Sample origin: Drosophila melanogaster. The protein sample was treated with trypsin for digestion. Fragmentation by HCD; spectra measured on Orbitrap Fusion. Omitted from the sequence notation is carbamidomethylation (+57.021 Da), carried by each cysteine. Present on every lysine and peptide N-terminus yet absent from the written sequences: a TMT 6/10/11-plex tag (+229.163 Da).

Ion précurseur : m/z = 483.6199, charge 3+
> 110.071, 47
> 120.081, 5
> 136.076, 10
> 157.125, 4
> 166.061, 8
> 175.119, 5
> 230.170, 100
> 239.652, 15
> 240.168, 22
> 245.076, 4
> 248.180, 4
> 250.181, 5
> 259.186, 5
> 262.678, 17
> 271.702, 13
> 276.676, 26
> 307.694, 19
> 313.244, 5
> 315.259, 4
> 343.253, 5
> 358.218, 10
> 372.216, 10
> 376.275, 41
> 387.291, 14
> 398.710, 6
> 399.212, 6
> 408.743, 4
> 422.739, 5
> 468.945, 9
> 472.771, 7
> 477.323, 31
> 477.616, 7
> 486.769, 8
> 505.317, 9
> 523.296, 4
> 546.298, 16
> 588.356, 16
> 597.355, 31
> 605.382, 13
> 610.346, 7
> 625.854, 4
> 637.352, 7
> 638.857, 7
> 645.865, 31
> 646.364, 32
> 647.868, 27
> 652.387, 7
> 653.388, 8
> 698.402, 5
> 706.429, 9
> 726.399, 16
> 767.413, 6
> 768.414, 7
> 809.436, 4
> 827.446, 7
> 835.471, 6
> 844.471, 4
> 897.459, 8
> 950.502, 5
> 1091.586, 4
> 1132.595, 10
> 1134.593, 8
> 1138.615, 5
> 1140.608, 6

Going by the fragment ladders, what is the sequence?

A neutral mass of 1447.838 Da follows from the precursor at m/z 483.6199 with charge 3+.

Beginning at water plus a proton (19.018), read the y ions from the C-terminus:
y1 376.275: +357.257 = K(+229.16)
y2 477.323: +101.048 = T
y3 605.382: +128.059 = Q
y4 706.429: +101.047 = T
y5 835.471: +129.042 = E
y6 950.502: +115.031 = D
End of the y ladder to MH+: 498.34 = perhaps L/I + R, after taking off the terminal +229.16 (order unknown)

b series, read from the N-terminus, starting from a proton (1.007):
b1 343.253: +342.246 = L/I with the terminal +229.16
b(n) 844.471: +501.218 = a gap of unknown composition
MH+ - H2O - last b ion: 586.36 = a gap of unknown composition

Between the cleavages of b 343.253 and y 950.502, by the precursor mass: 156.10 = R

IRDETQTK is the matched peptide, and its calculated mass is 1447.840 Da. Caveat: nothing in these steps tells L from I.

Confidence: very strong
Ion assignments: tag ion = 230.170; b2++ = 250.181; b3++ = 307.694; a1 = 315.259; b1 = 343.253; b4++ = 372.216; y1 = 376.275; b5++ = 422.739; y2 = 477.323; prec-H2O+++ = 477.616; b6++ = 486.769; y3-NH3 = 588.356; b3-NH3 = 597.355; y3 = 605.382; y4 = 706.429; b4-NH3 = 726.399; b5-NH3 = 827.446; y5 = 835.471; b5 = 844.471; y6 = 950.502